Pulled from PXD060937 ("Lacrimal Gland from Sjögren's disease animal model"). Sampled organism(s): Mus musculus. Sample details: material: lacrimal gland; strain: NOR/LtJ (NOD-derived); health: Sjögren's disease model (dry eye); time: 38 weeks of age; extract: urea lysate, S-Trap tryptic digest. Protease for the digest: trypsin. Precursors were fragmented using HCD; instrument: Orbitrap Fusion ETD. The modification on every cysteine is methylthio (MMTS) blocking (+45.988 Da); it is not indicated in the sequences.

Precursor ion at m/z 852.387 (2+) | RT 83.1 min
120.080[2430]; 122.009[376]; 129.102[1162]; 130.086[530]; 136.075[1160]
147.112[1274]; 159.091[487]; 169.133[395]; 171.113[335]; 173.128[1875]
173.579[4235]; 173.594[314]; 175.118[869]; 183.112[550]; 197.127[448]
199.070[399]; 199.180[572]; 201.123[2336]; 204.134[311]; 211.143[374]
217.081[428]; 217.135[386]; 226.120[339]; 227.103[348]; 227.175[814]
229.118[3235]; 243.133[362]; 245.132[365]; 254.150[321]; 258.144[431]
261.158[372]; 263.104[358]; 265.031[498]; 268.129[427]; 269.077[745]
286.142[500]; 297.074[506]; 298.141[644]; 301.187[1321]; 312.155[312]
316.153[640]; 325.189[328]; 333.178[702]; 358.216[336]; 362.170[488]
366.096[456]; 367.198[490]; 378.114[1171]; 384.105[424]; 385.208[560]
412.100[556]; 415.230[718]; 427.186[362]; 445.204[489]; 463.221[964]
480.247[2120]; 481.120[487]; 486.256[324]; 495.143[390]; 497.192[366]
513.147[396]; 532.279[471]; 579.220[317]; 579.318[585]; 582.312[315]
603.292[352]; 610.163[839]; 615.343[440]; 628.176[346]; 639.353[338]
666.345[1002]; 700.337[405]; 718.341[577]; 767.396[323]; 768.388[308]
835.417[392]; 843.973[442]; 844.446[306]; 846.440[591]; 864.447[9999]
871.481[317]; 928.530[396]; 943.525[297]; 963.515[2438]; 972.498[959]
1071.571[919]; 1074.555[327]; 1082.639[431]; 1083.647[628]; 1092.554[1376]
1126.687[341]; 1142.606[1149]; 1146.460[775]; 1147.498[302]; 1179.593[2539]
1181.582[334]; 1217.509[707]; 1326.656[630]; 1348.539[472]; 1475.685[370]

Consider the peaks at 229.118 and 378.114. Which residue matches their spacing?
The gap comes to 148.996. The residue that fits is cysteine (C) with methylthio (MMTS) blocking, residue mass 148.997.

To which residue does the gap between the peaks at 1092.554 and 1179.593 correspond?
Difference 87.039, in line with serine (S) (residue mass 87.032).

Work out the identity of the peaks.
| m/z | ion |
|---|---|
| 864.447 | y8 |
| 229.118 | b2 |
| 1179.593 | y11 |
| 963.515 | y9 |
| 120.080 | immonium F |
| 201.123 | a2 |
| 480.247 | y4 |
| 1092.554 | y10 |
| 147.112 | y1 |
| 378.114 | b3 |
| 129.102 | y1-H2O |
| 666.345 | y6 |
| 463.221 | y4-NH3 |
| 269.077 | int CF-CO |
| 333.178 | y3 |
| 316.153 | y3-NH3 |
| 1326.656 | y12 |
| 846.440 | y8-H2O |
| 579.318 | y5 |
| 385.208 | int VPTS |
| 412.100 | int DCF |
| 130.086 | y1-NH3 |
| 297.074 | int CF |
| 286.142 | int PTS |
| 265.031 | int DC |
| 532.279 | int PTSVF |
| 366.096 | int CFS-H2O |
| 197.127 | int VP |
| 258.144 | y2-H2O |
| 217.081 | int SE |
| 268.129 | int PTS-H2O |
| 384.105 | int CFS |
| 199.070 | int SE-H2O |
| 513.147 | int CFSE |
| 169.133 | int VP-CO |
| 1074.555 | y10-H2O |
| 767.396 | y7 |

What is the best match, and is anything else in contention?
{"IDCFSEVPTSVFGEK": "99%"}
Probable co-eluting peptide: TVFDVAVDELSLNPGK [z=2] - y2 204.134, y3 301.187, y4 415.230, y6 615.343, y9 972.498, y10 1071.571, y11 1142.606